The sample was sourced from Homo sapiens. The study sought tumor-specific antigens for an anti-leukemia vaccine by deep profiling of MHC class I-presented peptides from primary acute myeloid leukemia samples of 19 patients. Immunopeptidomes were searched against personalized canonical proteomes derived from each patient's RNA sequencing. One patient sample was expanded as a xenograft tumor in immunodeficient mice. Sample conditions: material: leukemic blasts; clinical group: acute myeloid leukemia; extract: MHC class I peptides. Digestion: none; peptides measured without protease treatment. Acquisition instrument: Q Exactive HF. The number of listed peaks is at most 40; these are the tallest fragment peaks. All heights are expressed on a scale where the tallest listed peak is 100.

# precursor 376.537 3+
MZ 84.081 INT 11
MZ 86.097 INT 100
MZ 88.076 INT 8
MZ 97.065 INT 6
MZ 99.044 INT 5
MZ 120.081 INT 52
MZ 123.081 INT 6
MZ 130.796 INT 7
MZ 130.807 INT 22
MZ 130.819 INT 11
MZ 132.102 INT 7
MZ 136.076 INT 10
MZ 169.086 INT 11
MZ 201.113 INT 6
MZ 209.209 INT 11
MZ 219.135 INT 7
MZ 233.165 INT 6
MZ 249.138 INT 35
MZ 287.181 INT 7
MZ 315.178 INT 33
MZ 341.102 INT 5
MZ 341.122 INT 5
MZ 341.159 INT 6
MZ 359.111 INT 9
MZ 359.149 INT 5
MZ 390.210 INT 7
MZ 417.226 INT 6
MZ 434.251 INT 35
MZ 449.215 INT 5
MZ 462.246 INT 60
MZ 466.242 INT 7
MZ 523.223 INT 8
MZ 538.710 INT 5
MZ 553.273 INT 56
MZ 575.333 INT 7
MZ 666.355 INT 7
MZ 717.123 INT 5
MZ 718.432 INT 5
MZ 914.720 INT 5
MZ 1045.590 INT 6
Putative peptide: RSAFLSQRY
Match confidence: near certain
Modifications: none | Monoisotopic mass: 1126.5883 Da | Explained intensity: 62% | Cleavages seen: 4 of 8 | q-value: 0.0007 | Source protein: Nuclear pore complex protein Nup214 (NUP214, P35658) | Taxon: Homo sapiens | Measured neutral mass: 1126.589 Da
Peak annotations:
MZ 84.081 INT 11 (unassigned)
MZ 86.097 INT 100 (immonium L/I)
MZ 88.076 INT 8 (unassigned)
MZ 97.065 INT 6 (unassigned)
MZ 99.044 INT 5 (unassigned)
MZ 120.081 INT 52 (immonium F)
MZ 123.081 INT 6 (unassigned)
MZ 130.796 INT 7 (unassigned)
MZ 130.807 INT 22 (unassigned)
MZ 130.819 INT 11 (unassigned)
MZ 132.102 INT 7 (unassigned)
MZ 136.076 INT 10 (immonium Y)
MZ 169.086 INT 11 (unassigned)
MZ 201.113 INT 6 (unassigned)
MZ 209.209 INT 11 (unassigned)
MZ 219.135 INT 7 (unassigned)
MZ 233.165 INT 6 (unassigned)
MZ 249.138 INT 35 (unassigned)
MZ 287.181 INT 7 (a3)
MZ 315.178 INT 33 (b3)
MZ 341.102 INT 5 (unassigned)
MZ 341.122 INT 5 (unassigned)
MZ 341.159 INT 6 (unassigned)
MZ 359.111 INT 9 (unassigned)
MZ 359.149 INT 5 (unassigned)
MZ 390.210 INT 7 (unassigned)
MZ 417.226 INT 6 (unassigned)
MZ 434.251 INT 35 (a4)
MZ 449.215 INT 5 (y3-NH3)
MZ 462.246 INT 60 (b4)
MZ 466.242 INT 7 (y3)
MZ 523.223 INT 8 (unassigned)
MZ 538.710 INT 5 (unassigned)
MZ 553.273 INT 56 (y4)
MZ 575.333 INT 7 (b5)
MZ 666.355 INT 7 (y5)
MZ 717.123 INT 5 (unassigned)
MZ 718.432 INT 5 (unassigned)
MZ 914.720 INT 5 (unassigned)
MZ 1045.590 INT 6 (unassigned)